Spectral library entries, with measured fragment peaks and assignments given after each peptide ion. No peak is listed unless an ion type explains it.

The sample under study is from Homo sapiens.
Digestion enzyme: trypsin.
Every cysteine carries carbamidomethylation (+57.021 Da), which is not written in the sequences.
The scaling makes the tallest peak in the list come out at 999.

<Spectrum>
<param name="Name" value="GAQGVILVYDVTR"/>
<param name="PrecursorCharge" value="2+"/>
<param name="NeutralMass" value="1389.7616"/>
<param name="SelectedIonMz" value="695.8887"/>
<mass_to_charge>129.066 136.076 175.119 257.126 314.146 375.230 385.220 413.219 653.325 752.392 865.478 978.566 1077.634 1134.667</mass_to_charge>
<intensity>131 499 135 91 175 239 78 132 242 355 547 999 97 291</intensity>
<assignment>"b2" "immonium Y" "y1" "b3" "b4" "y3" "a5" "b5" "y5" "y6" "y7" "y8" "y9" "y10"</assignment>
</Spectrum>
Confidence in the match: 99%

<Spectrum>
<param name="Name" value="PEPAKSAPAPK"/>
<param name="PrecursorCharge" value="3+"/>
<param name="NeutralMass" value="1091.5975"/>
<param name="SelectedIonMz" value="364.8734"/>
<mass_to_charge>129.102 130.086 131.081 141.102 147.113 159.077 169.097 199.108 200.140 206.631 226.155 227.103 244.166 297.193 305.663 315.203 324.155 395.193 412.257 424.756 455.262 483.289 570.324 592.310 681.363 698.420 769.455 866.511 977.543</mass_to_charge>
<intensity>999 187 123 217 353 51 230 739 119 267 150 476 925 179 38 115 52 74 424 38 140 68 351 103 94 179 191 412 156</intensity>
<assignment>"y1-H2O" "y1-NH3" "int. SA-CO" "int. PA-CO" "y1" "int. SA" "int. PA" "a2" "int. AK" "y4++" "y2-H2O" "b2" "y2" "y3-H2O" "b6++" "y3" "b3" "b4" "y4" "y9-H2O++" "int. PAKSA" "y5" "y6" "b6-H2O" "b7" "y7" "y8" "y9" "y10-H2O"</assignment>
</Spectrum>
Confidence in the match: 99%

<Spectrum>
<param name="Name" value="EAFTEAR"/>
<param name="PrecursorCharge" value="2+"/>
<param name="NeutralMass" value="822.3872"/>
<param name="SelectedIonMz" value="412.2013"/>
<mass_to_charge>120.081 158.092 173.092 175.119 183.076 191.118 201.087 219.113 221.129 229.130 231.115 238.627 246.156 249.124 312.161 338.674 357.186 375.199 431.194 458.241 459.218 476.246 605.306 606.293 623.314 694.354</mass_to_charge>
<intensity>999 26 216 128 128 19 80 19 86 45 19 21 330 46 33 24 35 311 22 37 17 671 129 21 461 88</intensity>
<assignment>"immonium F" "y1-NH3" "a2" "y1" "b2-H2O" "int. AF-CO" "b2" "int. AF" "int. FT-CO" "y2-NH3" "int. FT-H2O" "y4++" "y2" "int. FT" "y5++" "y6-H2O++" "y3-H2O" "y3" "b4-H2O" "y4-H2O" "y4-NH3" "y4" "y5-H2O" "y5-NH3" "y5" "y6"</assignment>
</Spectrum>
Confidence in the match: 99%

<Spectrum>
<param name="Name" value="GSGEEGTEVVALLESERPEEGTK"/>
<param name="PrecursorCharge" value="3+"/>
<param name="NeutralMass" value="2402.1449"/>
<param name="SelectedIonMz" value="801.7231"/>
<mass_to_charge>129.103 130.087 145.061 147.113 159.077 184.072 187.071 284.198 303.131 305.183 316.115 331.126 660.322 1028.011 1032.503 1161.536 1256.613 1274.618 1387.718 1458.743 1557.814 1656.885 1785.929 1886.984 1925.972 1943.992 2073.044</mass_to_charge>
<intensity>164 75 79 109 121 203 344 72 93 92 77 98 80 94 228 342 114 619 159 988 730 428 413 280 186 999 441</intensity>
<assignment>"y1-H2O" "y1-NH3" "b2" "y1" "int. GT" "b3-H2O" "int. GE" "int. VAL" "a4" "y3" "int. GEE" "b4" "y6" "y19-H2O++" "y9" "y10" "y11-H2O" "y11" "y12" "y13" "y14" "y15" "y16" "y17" "y18-H2O" "y18" "y19"</assignment>
</Spectrum>
Confidence in the match: 99%

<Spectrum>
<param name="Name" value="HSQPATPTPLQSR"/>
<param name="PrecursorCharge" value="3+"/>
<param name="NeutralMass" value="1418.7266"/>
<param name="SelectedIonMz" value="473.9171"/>
<mass_to_charge>155.082 171.113 173.092 175.119 181.097 183.150 199.108 211.145 225.099 225.609 261.127 262.150 270.145 335.147 351.171 353.157 373.181 390.211 503.298 521.246 583.322 600.347 604.283 622.294 701.396 780.432 798.446 899.494</mass_to_charge>
<intensity>19 129 26 107 27 43 63 21 79 78 55 25 30 66 24 346 19 88 107 140 39 999 254 200 62 112 365 25</intensity>
<assignment>"int. AT-H2O" "int. TP-CO" "int. AT" "y1" "int. TP-H2O" "int. PL-CO" "int. TP" "int. PL" "b2" "b4++" "b5++" "y2" "int. PAT" "b3-H2O" "b7-H2O++" "b3" "y3-NH3" "y3" "y4" "b5" "y5-NH3" "y5" "b6-H2O" "b6" "y6" "y7-H2O" "y7" "y8"</assignment>
</Spectrum>
Confidence in the match: 99%

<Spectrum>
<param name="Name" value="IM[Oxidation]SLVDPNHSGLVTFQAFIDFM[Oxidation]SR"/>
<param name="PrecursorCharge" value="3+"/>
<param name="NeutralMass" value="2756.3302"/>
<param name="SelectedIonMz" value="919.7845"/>
<mass_to_charge>120.081 175.120 197.130 201.124 212.104 261.126 262.153 276.134 330.148 348.158 492.256 556.255 606.300 607.287 671.284 675.337 720.371 784.365 867.437 878.438 931.437 1002.473 1066.534 1130.528 1213.598 1277.591 1280.639 1378.661 2083.016 2297.119 2433.236 2497.245</mass_to_charge>
<intensity>520 146 115 119 105 436 111 103 228 290 128 399 122 189 510 265 206 560 516 260 969 999 201 263 280 177 411 528 244 301 275 245</intensity>
<assignment>"immonium F" "y1" "b2-CH4SO" "int. SL" "int. PN" "b2" "y2" "int. FQ" "b3-H2O" "b3" "y4-CH4SO" "y4" "int. PNHSGL" "y5-CH4SO" "y5" "b6" "y6-CH4SO" "y6" "y7-CH4SO" "b16++" "y7" "y8" "y9-CH4SO" "y9" "y10-CH4SO" "y10" "b12" "y11" "y18" "y20" "y22-CH4SO" "y22"</assignment>
</Spectrum>
Confidence in the match: 99%